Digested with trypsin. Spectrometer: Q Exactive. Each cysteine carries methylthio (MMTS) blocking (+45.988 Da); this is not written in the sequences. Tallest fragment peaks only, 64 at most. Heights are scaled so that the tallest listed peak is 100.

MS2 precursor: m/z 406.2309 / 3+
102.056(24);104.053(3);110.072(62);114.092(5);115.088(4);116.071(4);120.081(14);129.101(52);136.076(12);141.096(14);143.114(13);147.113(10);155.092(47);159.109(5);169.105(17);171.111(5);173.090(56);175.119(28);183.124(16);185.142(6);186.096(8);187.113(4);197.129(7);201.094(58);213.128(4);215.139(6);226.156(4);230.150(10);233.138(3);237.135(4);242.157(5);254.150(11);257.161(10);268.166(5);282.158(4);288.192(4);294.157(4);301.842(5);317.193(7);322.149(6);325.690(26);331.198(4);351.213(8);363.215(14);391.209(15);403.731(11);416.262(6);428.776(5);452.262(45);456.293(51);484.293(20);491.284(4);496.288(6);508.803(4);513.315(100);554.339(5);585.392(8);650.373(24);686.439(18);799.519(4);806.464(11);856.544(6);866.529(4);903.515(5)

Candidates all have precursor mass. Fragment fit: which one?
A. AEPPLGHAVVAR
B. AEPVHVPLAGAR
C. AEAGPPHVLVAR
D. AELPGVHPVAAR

Candidate D, AELPGVHPVAAR. Compare the matched b and y ions: 2 for A, 2 for B, 2 for C and 12 for D.

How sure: secure
Fragment annotation:
- 175.12: y1
- 317.19: y3
- 416.26: y4
- 513.32: y5
- 257.16: y5²⁺
- 650.37: y6
- 325.69: y6²⁺
- 806.46: y8
- 403.73: y8²⁺
- 903.52: y9
- 452.26: y9²⁺
- 301.84: y9³⁺
- 508.80: y10²⁺
- 496.29: y5-NH3
- 173.09: a2
- 171.11: internal-VA
- 197.13: internal-PV
- 237.14: internal-VH
- 254.15: internal-PGV
- 268.17: internal-LPG
- 294.16: internal-GVH
- 391.21: internal-PGVH
- 102.06: imm(E)
- 110.07: imm(H)